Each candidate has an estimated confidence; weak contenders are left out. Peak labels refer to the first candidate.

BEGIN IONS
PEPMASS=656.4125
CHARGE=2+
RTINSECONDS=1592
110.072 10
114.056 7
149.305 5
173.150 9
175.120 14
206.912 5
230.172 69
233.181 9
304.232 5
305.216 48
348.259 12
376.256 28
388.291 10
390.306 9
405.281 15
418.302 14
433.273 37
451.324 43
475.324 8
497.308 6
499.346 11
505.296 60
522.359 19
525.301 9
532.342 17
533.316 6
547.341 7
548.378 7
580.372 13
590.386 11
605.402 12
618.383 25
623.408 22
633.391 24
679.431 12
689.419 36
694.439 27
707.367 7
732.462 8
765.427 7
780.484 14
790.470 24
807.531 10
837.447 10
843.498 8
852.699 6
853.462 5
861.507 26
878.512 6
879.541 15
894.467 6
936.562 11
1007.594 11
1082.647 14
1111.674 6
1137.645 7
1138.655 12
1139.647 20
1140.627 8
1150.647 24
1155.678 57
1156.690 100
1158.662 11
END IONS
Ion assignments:
305.216 tag ion
348.259 a1
376.256 b1
451.324 y1
505.296 b2
522.359 y2
590.386 a3
605.402 y3-H2O
618.383 b3
623.408 y3
689.419 b4
694.439 y4
790.470 b5
807.531 y5
843.498 b6-H2O
861.507 b6
936.562 y6
Sequence: [+304.2071]-AEIATAK[+304.2071]
Conf.: 0.99
PTMs: a TMTpro tag on the N-terminus and a TMTpro tag on K7
Chemical formula: C46[13C]14H104N10[15N]4O17
Monoisotopic mass: 1310.8055 Da
Precursor error: +3.8 ppm
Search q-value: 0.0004
Protein: Protein KIBRA (Wwc1, Q5SXA9)
Neutral mass: 1310.810 Da
Order not fixed by the main ion series: none

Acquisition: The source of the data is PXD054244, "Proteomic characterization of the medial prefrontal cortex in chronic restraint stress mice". Taxonomy: Mus musculus. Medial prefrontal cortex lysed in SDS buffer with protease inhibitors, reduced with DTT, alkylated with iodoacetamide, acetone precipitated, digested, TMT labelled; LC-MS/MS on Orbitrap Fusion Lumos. Recorded for this sample: material: medial prefrontal cortex. The protein sample was treated with trypsin for digestion. Tandem mass spectra were obtained on Orbitrap Fusion Lumos.